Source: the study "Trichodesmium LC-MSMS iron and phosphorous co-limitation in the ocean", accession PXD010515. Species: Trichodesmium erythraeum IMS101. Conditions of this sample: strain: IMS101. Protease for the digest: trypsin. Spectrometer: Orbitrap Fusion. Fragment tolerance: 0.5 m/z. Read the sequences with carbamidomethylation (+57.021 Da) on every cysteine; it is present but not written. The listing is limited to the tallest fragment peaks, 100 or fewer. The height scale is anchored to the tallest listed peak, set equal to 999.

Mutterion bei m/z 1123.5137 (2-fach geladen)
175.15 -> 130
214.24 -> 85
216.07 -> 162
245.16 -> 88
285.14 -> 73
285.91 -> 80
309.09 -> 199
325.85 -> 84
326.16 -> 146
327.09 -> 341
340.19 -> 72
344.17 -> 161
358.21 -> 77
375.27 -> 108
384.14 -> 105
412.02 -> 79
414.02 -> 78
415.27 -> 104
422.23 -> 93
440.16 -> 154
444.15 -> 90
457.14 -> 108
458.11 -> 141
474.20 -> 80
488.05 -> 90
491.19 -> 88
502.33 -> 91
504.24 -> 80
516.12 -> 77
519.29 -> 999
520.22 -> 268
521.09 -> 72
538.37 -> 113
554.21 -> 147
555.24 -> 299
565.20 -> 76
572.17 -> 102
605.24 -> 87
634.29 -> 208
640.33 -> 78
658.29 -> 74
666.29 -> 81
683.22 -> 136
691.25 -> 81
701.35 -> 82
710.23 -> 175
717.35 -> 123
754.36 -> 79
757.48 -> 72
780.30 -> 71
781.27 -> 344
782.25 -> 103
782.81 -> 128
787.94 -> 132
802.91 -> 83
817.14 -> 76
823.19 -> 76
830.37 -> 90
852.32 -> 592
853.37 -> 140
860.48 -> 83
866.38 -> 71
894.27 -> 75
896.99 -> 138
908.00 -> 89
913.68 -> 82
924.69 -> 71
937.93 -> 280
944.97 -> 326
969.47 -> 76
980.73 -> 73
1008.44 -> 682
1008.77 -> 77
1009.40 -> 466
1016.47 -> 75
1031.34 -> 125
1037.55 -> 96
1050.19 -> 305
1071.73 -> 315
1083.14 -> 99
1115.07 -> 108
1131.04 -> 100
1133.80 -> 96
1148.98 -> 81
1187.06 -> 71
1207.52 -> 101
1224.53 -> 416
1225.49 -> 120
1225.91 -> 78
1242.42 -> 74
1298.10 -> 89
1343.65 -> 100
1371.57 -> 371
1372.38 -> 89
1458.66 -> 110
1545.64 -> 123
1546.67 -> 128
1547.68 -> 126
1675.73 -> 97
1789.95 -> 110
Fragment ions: 175.15 y1, 216.07 b2, 326.16 b3-H2O, 327.09 b3-NH3, 344.17 b3, 358.21 y3-NH3, 375.27 y3, 440.16 b4-NH3, 444.15 y4-H2O, 457.14 b4, 519.29 y5, 520.22 y5+i, 554.21 b5-H2O, 555.24 b5-NH3, 572.17 b5, 634.29 y6, 683.22 b6-H2O, 701.35 b6, 781.27 y7, 782.25 y7+i, 852.32 y8, 853.37 y8+i, 1008.44 y10, 1207.52 y12-NH3, 1224.53 y12, 1225.49 y12+i, 1371.57 y13, 1372.38 y13+i, 1458.66 y14, 1545.64 y15, 1546.67 y15+i
Plausible peptides:
1) QSQIDESSFTDGVAFDGSSIR (99%)
Modifications: none
Formula: C94H144N26O38
Theoretical neutral mass: 2245.0135 Da
Explained intensity: 48%
From protein: Glutamine synthetase (Tery_3834, Q10XZ7)
Residues: 38-58